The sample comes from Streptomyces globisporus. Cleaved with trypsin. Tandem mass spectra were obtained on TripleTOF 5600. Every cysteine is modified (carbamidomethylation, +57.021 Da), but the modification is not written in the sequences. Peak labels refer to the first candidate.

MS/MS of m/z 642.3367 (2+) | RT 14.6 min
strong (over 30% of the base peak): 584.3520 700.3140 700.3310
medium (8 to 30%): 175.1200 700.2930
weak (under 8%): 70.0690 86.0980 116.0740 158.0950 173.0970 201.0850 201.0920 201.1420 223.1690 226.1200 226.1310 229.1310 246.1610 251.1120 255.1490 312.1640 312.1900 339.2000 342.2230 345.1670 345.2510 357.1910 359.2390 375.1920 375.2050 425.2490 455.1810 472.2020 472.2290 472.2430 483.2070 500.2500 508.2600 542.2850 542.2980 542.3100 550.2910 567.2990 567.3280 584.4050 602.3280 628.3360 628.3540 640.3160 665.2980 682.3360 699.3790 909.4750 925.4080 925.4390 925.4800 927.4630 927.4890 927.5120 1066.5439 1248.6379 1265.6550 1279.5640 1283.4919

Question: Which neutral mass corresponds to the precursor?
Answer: From (m/z − 1.00728) × 2 we get 1282.659 Da.

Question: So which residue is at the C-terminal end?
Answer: R (arginine).

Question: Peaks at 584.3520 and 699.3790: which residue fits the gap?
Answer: With a residue mass of 115.0269, aspartate (D) matches the gap of 115.0270.

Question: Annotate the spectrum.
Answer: 86.0980 L/I immonium, 158.0950 y1-NH3, 175.1200 y1, 201.0850 b2, 226.1200 internal-PQ, 229.1310 y2-NH3, 339.2000 internal-PQI, 357.1910 b3, 359.2390 y3, 455.1810 b4-NH3, 500.2500 internal-RDID, 542.2980 y9++, 567.2990 b5-H2O, 567.3280 y5-NH3, 584.3520 y5, 699.3790 y6, 700.3310 b6, 909.4750 y8-H2O, 925.4390 b8, 927.4890 y8, 1066.5439 y9-NH3

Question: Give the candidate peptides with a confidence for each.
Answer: AERDIDPQIAR, secure, 99%

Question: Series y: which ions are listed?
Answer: y1, y3, y5, y6, y8 and y9.